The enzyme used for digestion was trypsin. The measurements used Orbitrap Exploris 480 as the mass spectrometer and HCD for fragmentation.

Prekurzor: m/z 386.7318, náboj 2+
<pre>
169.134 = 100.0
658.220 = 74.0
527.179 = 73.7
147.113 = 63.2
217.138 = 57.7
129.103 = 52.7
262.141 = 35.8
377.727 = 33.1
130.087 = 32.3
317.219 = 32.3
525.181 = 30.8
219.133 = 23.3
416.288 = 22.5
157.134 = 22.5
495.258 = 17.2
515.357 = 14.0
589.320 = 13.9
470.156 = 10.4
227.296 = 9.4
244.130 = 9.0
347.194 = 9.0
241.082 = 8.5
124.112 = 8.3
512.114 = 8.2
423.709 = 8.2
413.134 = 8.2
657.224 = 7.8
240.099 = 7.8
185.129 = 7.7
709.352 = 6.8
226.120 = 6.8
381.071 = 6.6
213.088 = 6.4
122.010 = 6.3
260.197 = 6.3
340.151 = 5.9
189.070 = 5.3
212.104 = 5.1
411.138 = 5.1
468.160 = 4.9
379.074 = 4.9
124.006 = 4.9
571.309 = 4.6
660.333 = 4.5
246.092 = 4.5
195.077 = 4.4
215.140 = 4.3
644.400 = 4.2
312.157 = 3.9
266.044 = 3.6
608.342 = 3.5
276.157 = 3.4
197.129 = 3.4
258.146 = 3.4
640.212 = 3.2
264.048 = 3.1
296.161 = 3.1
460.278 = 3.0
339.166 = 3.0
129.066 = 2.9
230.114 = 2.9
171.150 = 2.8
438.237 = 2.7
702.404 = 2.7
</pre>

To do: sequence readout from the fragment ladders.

The precursor at m/z 386.7318, charge 2+, has a neutral mass of 771.449 Da.

y series read C-terminus first; origin at water plus a proton (19.018):
y1 147.113: +128.095 = K
y2 260.197: +113.084 = L/I
y3 317.219: +57.022 = G
y4 416.288: +99.069 = V
y5 515.357: +99.069 = V
y6 644.400: +129.043 = E
From the final y ion to the full peptide (MH+): 128.06 = Q

Peptide: QEVVGLK | calculated mass: 771.449 Da. Note that the steps do not separate L from I.

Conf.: secure, 99%
Peak assignments: [(129.103, "y1-H2O"), (130.087, "y1-NH3"), (147.113, "y1"), (230.114, "a2"), (240.099, "b2-H2O"), (241.082, "b2-NH3"), (260.197, "y2"), (317.219, "y3"), (339.166, "b3-H2O"), (340.151, "b3-NH3"), (377.727, "parent-H2O 2+"), (416.288, "y4"), (438.237, "b4-H2O"), (495.258, "b5-H2O"), (515.357, "y5"), (608.342, "b6-H2O"), (644.400, "y6")]